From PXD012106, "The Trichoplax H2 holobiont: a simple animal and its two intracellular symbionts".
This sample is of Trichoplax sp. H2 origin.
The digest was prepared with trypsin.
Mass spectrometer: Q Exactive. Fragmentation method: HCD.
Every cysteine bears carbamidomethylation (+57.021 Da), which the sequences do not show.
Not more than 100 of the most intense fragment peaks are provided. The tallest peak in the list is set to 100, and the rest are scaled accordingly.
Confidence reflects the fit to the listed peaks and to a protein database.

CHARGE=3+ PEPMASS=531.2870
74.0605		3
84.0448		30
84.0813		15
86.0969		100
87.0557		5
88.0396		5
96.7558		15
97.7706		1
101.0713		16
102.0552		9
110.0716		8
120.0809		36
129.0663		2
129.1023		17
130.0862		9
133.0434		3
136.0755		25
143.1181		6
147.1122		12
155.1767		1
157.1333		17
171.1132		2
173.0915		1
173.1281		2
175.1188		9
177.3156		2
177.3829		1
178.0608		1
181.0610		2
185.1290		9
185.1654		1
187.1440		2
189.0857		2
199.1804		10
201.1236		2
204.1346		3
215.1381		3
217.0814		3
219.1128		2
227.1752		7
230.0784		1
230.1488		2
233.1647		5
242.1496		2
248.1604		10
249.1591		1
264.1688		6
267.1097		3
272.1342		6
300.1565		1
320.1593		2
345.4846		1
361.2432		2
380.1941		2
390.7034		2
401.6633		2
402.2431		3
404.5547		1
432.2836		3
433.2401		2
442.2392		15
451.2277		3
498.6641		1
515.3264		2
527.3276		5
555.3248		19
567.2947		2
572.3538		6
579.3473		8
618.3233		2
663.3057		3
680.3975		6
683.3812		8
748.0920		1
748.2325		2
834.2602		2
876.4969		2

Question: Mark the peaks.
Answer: 147.1122 = y1 +K, 74.0605 = y1^2+, 248.1604 = y2 +T, 361.2432 = y3 +L, 432.2836 = y4 +A, 579.3473 = y5 +F, 680.3975 = y6 +T, 272.1342 = b2 +DR, 442.2392 = b4 +LG, 555.3248 = b5 +L, 683.3812 = b6 +Q, 129.1023 = y1-18, 130.0862 = y1-17, 230.1488 = y2-18, 567.2947 = y10-17^2+, 390.7034 = b7-17^2+, 88.0396 = a1, 527.3276 = a5, 143.1181 = int. LG-28, 157.1333 = int. AL-28, 171.1132 = int. LG, 185.1290 = int. AL, 187.1440 = int. LT-28, 189.0857 = int. DT-28, 215.1381 = int. LT, 217.0814 = int. DT, 219.1128 = int. FA, 230.0784 = int. ND, 242.1496 = int. LQ, 320.1593 = int. TFA, 433.2401 = int. TFAL, 84.0448 = immonium Q-17, 84.0813 = immonium K-17, 86.0969 = immonium L/I, 87.0557 = immonium N, 101.0713 = immonium Q, 120.0809 = immonium F

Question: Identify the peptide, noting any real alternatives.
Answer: DRLGLQNDTFALTK (prob. 0.99)

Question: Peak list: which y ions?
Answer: y1, y2, y3, y4, y5 and y6.